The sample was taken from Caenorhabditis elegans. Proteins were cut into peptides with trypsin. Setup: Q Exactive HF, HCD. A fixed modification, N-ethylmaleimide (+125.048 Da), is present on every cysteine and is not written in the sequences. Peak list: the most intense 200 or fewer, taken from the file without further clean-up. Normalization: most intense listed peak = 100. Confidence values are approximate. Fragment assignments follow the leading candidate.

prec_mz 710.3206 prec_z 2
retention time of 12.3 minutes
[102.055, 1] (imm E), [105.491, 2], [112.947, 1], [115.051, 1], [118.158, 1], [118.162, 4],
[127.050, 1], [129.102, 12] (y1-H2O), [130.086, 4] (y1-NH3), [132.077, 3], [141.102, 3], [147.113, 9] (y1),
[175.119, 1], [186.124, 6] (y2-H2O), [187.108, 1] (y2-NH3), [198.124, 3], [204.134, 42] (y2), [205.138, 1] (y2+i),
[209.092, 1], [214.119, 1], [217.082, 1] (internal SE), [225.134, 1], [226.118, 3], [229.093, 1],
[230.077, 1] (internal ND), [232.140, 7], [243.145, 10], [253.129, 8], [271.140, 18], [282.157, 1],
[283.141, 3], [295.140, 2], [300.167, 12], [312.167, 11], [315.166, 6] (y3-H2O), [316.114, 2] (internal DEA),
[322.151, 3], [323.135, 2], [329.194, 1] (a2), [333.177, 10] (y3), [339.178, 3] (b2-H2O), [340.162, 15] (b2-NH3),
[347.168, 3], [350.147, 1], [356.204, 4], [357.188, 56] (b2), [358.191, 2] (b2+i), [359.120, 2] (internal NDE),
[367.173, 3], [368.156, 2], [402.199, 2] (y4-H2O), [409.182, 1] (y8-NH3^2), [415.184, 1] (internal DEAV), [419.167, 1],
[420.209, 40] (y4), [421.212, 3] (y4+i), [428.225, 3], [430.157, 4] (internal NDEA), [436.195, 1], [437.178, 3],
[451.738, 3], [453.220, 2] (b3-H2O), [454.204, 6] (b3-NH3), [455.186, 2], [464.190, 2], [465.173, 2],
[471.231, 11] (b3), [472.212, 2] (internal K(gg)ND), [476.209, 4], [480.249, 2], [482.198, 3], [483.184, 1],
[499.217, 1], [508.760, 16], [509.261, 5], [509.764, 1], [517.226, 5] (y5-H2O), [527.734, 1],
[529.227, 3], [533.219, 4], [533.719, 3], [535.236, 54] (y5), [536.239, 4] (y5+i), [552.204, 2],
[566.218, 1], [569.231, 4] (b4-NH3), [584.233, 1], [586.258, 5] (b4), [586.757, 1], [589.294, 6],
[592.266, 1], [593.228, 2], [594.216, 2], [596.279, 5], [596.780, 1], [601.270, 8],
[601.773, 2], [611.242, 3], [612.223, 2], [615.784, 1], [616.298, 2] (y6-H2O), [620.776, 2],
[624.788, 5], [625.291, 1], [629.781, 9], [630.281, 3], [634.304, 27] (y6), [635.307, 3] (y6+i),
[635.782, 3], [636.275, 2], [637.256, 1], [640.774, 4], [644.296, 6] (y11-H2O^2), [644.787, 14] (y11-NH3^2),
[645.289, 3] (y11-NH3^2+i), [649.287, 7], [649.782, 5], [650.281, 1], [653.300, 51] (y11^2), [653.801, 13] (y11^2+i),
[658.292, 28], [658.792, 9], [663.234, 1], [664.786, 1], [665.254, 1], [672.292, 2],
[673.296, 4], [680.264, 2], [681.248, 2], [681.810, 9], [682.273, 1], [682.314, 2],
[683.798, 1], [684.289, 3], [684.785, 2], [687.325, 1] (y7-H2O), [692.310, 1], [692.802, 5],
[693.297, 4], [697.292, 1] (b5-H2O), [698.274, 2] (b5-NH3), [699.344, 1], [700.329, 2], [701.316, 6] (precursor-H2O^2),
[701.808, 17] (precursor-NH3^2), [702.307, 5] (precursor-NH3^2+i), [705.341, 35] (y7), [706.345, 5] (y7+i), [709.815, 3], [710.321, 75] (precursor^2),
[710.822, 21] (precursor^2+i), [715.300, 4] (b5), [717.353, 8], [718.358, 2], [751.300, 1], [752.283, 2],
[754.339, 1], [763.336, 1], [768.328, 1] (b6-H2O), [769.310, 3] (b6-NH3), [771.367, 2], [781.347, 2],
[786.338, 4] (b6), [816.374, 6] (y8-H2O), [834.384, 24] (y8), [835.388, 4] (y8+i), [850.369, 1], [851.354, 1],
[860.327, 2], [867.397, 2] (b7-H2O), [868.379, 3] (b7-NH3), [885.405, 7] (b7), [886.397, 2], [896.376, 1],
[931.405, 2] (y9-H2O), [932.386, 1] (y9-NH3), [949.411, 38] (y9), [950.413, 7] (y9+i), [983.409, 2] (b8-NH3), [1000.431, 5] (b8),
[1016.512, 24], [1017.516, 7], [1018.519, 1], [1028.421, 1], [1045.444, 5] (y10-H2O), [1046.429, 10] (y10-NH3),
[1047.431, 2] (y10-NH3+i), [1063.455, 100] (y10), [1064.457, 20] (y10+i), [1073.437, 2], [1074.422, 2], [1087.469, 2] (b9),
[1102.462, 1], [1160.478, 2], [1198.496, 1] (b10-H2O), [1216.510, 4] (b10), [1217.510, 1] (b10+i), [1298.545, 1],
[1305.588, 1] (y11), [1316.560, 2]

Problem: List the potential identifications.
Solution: NK(gg)NDEAVDSEGK (99%)